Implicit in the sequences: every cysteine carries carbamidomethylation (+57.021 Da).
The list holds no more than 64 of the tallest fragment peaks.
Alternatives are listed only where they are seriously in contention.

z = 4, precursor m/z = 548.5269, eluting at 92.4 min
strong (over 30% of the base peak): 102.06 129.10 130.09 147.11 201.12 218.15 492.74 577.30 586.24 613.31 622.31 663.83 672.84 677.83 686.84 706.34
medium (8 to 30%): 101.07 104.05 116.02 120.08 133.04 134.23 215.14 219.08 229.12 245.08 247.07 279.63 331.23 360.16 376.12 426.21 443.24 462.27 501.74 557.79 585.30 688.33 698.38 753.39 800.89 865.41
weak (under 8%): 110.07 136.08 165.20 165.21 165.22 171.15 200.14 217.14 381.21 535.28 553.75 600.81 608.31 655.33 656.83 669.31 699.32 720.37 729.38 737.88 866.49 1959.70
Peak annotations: {"101.07": "imm(Q)", "102.06": "a1+", "104.05": "imm(M)", "129.10": "y1-H2O+", "130.09": "y1-NH3+", "133.04": "imm(C(cam))", "147.11": "y1+", "200.14": "y2-H2O+", "201.12": "y2-NH3+", "218.15": "y2+", "219.08": "int DM-CO", "245.08": "int ED", "247.07": "int DM", "331.23": "y3+", "360.16": "int DML", "376.12": "int EDM", "426.21": "b4-H2O+", "462.27": "y4+", "492.74": "b8-H2O++", "501.74": "b8++", "577.30": "y5+", "586.24": "b5-H2O+", "613.31": "b10-H2O++", "622.31": "b10++", "677.83": "b11-H2O++", "686.84": "b11++", "688.33": "y6-H2O+", "699.32": "b6-H2O+", "706.34": "y6+", "737.88": "y12++", "865.41": "b14++"}
Sequences that fit:
#1 ESRACLERIQELEDMLAK	confident
PTMs: only the fixed ones
Chemical formula: C90H155N27O32S2
Precursor error: +0.5 ppm
Bonds covered: 10 of 17
Species: Mus musculus
Measured neutral mass: 2190.078 Da

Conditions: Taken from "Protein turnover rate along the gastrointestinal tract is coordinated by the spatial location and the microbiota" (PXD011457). Species: Mus musculus. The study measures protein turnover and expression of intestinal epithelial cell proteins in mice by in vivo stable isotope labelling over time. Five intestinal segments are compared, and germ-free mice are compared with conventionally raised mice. Sample details: fraction: SAX fraction pH 3. Proteins were digested with trypsin. Ions fragmented via HCD.